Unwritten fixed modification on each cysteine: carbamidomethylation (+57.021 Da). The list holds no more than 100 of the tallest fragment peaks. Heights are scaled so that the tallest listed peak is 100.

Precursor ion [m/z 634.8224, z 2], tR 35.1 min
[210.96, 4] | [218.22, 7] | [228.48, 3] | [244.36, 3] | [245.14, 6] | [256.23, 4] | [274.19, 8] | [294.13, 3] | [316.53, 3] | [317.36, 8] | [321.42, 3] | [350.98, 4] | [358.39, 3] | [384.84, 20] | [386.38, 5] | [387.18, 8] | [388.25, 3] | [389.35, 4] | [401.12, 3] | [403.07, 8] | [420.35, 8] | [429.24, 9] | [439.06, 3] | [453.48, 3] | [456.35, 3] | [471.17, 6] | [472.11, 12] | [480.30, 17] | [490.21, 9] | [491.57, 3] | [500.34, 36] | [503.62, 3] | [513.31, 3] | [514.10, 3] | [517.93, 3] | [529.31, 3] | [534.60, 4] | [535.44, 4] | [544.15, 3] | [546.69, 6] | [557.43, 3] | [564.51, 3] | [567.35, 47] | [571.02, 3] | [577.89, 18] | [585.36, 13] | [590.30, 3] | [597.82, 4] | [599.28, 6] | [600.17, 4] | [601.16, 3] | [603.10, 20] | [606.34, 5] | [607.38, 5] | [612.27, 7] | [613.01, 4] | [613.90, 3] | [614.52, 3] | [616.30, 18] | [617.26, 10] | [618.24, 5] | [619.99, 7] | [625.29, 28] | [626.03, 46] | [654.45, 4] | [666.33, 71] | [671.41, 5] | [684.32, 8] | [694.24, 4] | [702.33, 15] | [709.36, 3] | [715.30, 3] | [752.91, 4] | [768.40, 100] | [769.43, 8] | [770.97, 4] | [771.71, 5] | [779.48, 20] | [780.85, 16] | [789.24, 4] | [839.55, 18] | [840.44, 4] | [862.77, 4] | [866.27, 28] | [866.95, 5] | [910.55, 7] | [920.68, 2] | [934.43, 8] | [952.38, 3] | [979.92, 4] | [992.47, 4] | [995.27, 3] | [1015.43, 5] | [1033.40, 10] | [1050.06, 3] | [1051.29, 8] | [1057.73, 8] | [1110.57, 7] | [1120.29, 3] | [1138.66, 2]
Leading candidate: TGDESIVSYVAK (secure)
PTMs: none
Theoretical neutral mass: 1267.6296 Da
Precursor error: +0.5 ppm
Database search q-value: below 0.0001
Peak annotations: 218.22 y2, 274.19 b3, 317.36 y3, 403.07 b4, 472.11 b5-H2O, 480.30 y4, 490.21 b5, 567.35 y5, 626.03 prec-H2O²⁺, 666.33 y6, 684.32 b7-H2O, 702.33 b7, 779.48 y7, 934.43 b9-H2O, 952.38 b9, 1033.40 b10-H2O, 1110.57 y10

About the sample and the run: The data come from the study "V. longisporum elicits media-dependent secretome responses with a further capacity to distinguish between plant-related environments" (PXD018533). The sample was obtained from Verticillium longisporum. Recorded for this sample: strain: Vl43; material: culture supernatant (exoproteome); medium: simulated xylem medium; time: 4 days in test medium after 4 days pre-culture. The protease here was trypsin. Acquisition details: instrument LTQ Orbitrap Velos, fragmentation CID. Fragment masses are of low resolution, good to about 0.5 m/z.